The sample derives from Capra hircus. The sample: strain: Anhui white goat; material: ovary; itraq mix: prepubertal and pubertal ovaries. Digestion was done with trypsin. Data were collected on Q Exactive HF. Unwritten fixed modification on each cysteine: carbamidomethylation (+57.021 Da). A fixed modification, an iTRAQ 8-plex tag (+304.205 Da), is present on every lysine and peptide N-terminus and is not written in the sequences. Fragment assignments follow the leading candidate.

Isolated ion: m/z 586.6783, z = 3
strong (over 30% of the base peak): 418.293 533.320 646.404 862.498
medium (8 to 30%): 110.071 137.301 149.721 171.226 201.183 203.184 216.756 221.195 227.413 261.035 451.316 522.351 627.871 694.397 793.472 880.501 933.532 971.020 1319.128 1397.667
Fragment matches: y1 451.32, y2 522.35, y4 694.40, b1 418.29, b2 533.32, b3 646.40, b4 793.47, b5 880.50, b5-H2O 862.50, b6-H2O 933.53
Proposed peptides:
  LDLFSALGDAK - very high
Calculated mass: 1757.0185 Da | Mass error: -3.1 ppm | Bond coverage: 8 of 10